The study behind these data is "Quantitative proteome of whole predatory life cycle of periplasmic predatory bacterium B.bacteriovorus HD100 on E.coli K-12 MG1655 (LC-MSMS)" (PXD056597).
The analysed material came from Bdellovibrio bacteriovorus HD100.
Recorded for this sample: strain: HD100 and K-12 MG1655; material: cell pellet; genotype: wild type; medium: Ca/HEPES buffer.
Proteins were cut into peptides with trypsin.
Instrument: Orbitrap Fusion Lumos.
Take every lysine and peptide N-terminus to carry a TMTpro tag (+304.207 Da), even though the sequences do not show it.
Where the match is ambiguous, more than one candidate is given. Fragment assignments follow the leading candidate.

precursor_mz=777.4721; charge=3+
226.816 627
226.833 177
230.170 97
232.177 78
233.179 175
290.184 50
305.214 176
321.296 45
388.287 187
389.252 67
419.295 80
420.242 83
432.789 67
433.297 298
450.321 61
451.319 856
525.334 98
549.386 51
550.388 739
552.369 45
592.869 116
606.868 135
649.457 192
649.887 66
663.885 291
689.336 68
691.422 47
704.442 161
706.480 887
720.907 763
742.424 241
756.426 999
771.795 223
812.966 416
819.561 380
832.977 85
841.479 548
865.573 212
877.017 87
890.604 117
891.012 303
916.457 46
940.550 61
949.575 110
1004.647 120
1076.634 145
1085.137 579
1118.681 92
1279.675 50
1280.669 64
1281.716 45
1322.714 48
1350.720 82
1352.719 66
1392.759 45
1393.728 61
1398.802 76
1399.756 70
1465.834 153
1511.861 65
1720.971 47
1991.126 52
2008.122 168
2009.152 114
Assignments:
ion	m/z
y1 +K	451.319
y2 +V	550.388
y3 +V	649.457
y4 +G	706.480
y5 +L	819.561
y6 +A	890.604
y7 +N	1004.647
y8 +N	1118.681
y11 +PSY	1465.834
y12++ +K	949.575
b2 +QK	865.573
b2++	433.297
b4++ +PS	525.334
b5++ +Y	606.868
b6++ +N	663.885
b7++ +N	720.907
b8 +A	1511.861
b8++	756.426
b9++ +L	812.966
b10++ +G	841.479
b11++ +V	891.012
b12++ +V	940.550
b10-NH3++	832.977
p-NH3+++	771.795
cleaved tag	305.214
Proposed peptide: QKPSYNNALGVVK (confidence 0.99)
Mods: only the fixed ones
Explained intensity: 65%
Bond coverage: 11 of 12
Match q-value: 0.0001
Precursor neutral mass: 2329.394 Da